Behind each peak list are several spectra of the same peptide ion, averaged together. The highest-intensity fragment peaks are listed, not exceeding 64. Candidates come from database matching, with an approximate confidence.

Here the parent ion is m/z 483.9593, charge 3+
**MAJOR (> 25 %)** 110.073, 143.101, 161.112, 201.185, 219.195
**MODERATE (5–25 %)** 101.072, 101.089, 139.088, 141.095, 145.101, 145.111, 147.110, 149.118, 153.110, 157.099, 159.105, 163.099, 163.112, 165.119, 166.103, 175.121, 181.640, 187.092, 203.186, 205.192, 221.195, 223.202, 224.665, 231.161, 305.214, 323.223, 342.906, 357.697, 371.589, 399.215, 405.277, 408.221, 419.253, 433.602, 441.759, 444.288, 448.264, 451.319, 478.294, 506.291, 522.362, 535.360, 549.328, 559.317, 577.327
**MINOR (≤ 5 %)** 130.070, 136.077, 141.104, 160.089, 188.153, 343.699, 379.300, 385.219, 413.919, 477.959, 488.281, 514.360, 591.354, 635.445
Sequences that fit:
* [+304.2054]-NSAHTLAK[+304.2054] - 99%
Modifications: an iTRAQ 8-plex tag on the N-terminus and an iTRAQ 8-plex tag on K8
Molecular formula: C49[13C]14H108N18[15N]2O18
Explained intensity: 32%
Bonds covered: 7 of 7
Species: Escherichia coli
Stretches of unproven order: none
Annotation:
110.073 → immonium H
305.214 → whole tag
357.697 → b4^2
399.215 → b5-H2O^2
408.221 → b5^2
419.253 → b1
451.319 → y1
477.959 → p-H2O^3
478.294 → p-H2O^3 iso1
488.281 → b2-H2O
506.291 → b2
522.362 → y2
549.328 → a3
559.317 → b3-H2O
577.327 → b3
635.445 → y3

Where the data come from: The material is from Escherichia coli. Fragmented using HCD.